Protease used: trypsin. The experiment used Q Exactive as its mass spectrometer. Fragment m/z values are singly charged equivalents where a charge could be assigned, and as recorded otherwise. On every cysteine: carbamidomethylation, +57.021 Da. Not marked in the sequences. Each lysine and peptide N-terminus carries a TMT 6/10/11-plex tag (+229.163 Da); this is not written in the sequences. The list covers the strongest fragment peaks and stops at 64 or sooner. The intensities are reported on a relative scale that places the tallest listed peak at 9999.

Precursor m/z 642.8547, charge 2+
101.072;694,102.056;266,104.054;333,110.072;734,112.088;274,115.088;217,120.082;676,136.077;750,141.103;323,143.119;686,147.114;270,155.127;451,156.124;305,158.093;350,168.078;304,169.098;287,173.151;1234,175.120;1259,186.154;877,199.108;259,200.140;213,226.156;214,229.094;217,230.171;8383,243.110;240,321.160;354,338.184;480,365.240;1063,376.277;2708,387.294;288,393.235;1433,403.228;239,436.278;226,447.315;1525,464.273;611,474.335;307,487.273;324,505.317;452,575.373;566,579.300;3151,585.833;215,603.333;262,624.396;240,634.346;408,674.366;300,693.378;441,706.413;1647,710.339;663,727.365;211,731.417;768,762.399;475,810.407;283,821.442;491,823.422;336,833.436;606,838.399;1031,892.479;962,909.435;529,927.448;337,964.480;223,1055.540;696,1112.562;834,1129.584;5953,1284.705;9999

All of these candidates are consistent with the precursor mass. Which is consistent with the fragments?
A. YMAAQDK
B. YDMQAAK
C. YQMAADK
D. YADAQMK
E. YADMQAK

Option E: YADMQAK.

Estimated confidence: 0.99
Matched peaks: 376.277 = y1 +K, 447.315 = y2 +A, 575.373 = y3 +Q, 706.413 = y4 +M, 821.442 = y5 +D, 892.479 = y6 +A, 393.235 = b1 +Y, 464.273 = b2 +A, 579.300 = b3 +D, 710.339 = b4 +M, 838.399 = b5 +Q, 909.435 = b6 +A, 365.240 = a1, 436.278 = a2, 810.407 = a5, 634.346 = precursor-NH3++, 1284.705 = precursor, 101.072 = Imm-Q, 104.054 = Imm-M, 136.077 = Imm-Y, 230.171 = tag ion